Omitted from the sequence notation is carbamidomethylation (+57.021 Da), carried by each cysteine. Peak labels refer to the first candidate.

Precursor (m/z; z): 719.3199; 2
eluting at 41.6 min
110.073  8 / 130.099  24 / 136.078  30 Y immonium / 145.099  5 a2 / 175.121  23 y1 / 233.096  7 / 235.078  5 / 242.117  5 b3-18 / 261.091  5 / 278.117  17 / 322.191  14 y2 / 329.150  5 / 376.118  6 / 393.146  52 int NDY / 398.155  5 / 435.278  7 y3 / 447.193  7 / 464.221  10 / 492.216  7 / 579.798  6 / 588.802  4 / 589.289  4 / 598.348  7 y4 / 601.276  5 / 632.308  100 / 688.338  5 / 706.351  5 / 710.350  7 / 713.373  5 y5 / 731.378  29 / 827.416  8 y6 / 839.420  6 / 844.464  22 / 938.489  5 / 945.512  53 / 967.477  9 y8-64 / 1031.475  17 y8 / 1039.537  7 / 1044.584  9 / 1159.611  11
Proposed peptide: ATSM(ox)GM(ox)NDYIFR - high
Monoisotopic mass: 1436.6064 Da; Mass error: +13.1 ppm; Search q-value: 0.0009; Protein: Transcription termination/antitermination protein NusG (nusG, A0AAW8RAJ9); Observed mass: 1436.625 Da

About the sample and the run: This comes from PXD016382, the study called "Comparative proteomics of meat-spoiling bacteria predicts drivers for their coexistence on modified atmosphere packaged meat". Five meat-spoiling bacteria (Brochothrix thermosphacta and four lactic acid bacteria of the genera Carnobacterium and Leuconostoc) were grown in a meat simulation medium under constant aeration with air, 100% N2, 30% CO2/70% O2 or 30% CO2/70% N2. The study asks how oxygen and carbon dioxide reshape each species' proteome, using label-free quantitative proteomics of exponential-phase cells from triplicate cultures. Recorded for this sample: material: bacterial cells; medium: meat simulation medium; time: exponential growth phase. Protein cleavage by trypsin. These are HCD spectra acquired on Q Exactive HF-X.